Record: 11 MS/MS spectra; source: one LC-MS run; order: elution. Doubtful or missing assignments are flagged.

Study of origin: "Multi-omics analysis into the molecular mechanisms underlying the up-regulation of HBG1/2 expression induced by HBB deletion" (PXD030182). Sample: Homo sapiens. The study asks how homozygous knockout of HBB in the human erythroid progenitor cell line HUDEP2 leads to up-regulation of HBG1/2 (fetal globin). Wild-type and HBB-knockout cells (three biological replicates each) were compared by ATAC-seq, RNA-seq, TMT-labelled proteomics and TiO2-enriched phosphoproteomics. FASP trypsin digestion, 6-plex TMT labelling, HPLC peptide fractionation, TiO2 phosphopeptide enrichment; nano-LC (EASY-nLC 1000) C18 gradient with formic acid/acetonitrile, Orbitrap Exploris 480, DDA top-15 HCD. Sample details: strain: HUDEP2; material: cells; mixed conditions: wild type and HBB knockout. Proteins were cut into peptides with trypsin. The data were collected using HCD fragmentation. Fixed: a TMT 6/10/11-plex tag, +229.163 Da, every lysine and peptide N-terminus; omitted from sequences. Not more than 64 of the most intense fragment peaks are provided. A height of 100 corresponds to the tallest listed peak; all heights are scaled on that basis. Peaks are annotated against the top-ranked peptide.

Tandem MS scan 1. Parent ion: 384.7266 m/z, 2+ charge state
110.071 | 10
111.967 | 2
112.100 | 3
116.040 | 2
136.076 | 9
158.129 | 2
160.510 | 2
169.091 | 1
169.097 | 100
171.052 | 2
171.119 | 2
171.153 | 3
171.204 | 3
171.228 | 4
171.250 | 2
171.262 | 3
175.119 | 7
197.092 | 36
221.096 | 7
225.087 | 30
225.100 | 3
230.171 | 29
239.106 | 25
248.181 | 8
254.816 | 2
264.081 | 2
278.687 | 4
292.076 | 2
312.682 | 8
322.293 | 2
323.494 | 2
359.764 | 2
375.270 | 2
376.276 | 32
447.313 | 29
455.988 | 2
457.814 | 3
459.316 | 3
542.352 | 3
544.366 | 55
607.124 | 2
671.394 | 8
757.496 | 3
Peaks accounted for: no ion series assigned
Rank 1: no peptide assigned

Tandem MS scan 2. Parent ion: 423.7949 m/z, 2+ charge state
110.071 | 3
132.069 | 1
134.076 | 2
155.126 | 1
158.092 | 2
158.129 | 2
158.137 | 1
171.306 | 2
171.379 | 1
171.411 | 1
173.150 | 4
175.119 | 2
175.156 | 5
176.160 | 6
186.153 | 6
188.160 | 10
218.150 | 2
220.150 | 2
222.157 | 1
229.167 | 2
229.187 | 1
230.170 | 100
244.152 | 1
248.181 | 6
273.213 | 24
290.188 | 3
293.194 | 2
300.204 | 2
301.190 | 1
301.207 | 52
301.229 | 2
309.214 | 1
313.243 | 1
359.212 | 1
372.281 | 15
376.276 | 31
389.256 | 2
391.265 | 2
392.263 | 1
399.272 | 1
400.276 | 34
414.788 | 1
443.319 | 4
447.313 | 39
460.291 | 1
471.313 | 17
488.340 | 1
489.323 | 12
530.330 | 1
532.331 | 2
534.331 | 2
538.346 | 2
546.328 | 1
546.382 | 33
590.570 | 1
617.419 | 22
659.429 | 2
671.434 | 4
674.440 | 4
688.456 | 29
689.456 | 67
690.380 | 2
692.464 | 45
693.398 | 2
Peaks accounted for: no ion series assigned
Rank 1: no confident match

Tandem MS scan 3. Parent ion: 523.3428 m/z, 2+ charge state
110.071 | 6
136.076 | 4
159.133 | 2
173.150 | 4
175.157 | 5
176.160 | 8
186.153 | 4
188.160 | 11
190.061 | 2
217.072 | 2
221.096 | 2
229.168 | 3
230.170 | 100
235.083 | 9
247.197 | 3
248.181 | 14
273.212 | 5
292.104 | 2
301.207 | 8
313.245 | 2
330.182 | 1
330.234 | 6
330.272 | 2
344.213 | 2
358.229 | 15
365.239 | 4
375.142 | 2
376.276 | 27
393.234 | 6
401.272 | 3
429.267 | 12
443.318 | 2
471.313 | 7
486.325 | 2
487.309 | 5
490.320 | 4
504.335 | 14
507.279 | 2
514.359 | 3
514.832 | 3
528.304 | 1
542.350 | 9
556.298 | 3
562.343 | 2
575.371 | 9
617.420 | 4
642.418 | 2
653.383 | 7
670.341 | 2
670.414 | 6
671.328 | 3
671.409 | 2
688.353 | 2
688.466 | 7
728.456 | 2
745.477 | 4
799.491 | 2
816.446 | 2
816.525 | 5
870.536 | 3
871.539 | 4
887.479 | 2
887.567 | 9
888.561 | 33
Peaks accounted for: no ion series assigned
Rank 1: none found

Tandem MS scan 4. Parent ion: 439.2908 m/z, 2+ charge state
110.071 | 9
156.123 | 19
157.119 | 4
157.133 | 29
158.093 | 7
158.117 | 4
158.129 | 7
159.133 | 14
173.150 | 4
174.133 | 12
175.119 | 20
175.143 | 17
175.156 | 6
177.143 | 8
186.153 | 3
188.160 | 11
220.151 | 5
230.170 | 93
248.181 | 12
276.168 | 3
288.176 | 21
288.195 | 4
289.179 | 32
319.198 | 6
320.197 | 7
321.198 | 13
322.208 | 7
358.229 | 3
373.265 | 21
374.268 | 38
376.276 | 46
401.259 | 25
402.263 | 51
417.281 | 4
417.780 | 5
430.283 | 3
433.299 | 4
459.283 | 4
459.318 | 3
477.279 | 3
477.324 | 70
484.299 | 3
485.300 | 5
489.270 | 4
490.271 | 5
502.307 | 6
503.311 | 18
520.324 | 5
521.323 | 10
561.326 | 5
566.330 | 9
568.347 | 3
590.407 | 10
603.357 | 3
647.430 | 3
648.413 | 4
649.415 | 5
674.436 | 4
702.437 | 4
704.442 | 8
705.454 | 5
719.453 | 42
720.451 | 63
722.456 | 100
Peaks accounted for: no ion series assigned
Rank 1: no peptide assigned

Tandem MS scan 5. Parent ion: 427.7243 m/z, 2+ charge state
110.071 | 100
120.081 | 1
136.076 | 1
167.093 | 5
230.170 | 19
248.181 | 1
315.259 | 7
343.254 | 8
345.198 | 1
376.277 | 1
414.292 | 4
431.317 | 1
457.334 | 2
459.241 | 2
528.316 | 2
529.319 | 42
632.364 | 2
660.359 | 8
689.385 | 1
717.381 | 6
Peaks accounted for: no ion series assigned
Rank 1: no reliable match

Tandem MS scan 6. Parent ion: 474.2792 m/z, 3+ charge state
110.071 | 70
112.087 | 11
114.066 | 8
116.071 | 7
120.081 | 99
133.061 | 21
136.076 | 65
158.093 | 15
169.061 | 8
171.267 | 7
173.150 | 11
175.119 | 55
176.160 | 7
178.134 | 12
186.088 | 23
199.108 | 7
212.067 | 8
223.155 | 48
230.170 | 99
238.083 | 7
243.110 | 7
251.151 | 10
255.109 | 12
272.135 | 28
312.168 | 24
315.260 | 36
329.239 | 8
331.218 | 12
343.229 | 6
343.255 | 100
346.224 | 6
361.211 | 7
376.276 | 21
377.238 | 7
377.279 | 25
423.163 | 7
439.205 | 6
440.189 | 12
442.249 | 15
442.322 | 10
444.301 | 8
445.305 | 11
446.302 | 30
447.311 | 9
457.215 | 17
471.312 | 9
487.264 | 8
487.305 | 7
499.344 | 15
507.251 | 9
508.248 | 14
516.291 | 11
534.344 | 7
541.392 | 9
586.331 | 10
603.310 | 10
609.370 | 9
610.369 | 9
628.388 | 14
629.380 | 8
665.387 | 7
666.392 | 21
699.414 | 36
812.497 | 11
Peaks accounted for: no ion series assigned
Rank 1: unidentified

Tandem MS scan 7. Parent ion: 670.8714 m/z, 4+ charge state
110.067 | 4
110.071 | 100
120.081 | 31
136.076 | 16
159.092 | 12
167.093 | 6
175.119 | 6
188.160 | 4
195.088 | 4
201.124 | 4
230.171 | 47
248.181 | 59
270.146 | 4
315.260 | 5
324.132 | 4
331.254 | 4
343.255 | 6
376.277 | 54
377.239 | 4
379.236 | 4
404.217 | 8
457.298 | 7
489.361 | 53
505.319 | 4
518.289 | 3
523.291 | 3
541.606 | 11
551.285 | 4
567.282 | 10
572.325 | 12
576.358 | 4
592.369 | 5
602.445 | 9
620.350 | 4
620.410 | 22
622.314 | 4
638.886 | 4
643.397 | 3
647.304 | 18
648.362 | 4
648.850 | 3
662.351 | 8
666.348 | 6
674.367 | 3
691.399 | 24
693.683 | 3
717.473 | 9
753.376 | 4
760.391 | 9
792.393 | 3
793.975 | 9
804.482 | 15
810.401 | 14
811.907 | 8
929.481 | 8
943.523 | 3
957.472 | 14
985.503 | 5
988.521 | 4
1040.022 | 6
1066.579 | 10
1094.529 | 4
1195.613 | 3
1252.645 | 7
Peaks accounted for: no ion series assigned
Rank 1: none found
Some peaks fit a peptide that may have been co-isolated: LNYAIFDEGHMLK (3+), giving y1 376.277, b2 457.298, y2 489.361, b4 691.399, b5 804.482, y6 943.523, b7 1066.579, b8 1195.613, b9 1252.645

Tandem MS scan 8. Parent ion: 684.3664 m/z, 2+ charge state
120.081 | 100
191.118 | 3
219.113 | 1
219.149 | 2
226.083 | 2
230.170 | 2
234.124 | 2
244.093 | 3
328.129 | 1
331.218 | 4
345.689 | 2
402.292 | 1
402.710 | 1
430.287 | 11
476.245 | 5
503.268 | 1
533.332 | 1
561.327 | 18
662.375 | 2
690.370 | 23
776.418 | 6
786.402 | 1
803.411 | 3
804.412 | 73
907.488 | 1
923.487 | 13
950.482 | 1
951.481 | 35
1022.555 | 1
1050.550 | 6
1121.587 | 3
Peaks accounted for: no ion series assigned
Rank 1: none found

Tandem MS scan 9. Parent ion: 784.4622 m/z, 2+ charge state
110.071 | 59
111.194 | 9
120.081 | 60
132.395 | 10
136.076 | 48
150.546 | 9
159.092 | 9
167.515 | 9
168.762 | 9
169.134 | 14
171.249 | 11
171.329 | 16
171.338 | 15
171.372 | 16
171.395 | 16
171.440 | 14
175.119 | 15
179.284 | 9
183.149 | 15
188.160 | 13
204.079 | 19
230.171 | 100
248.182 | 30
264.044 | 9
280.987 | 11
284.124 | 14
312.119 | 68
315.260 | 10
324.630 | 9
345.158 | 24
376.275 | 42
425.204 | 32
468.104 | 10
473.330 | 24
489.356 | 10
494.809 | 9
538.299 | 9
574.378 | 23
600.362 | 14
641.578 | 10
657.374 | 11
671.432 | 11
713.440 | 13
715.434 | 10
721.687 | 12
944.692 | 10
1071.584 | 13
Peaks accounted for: no ion series assigned
Rank 1: unidentified

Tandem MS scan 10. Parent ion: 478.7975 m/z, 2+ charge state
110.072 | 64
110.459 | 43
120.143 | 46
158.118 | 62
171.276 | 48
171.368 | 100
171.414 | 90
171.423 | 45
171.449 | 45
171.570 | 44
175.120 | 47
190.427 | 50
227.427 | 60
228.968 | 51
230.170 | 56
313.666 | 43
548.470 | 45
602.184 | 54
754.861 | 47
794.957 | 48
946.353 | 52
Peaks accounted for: no ion series assigned
Rank 1: no confident match

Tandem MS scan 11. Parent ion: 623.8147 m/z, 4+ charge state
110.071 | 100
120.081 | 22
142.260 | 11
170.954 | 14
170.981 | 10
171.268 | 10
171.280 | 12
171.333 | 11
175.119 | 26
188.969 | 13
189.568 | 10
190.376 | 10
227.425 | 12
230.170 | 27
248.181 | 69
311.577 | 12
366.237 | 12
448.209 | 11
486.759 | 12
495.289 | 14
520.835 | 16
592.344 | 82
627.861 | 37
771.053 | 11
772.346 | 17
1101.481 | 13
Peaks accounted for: no ion series assigned
Rank 1: unknown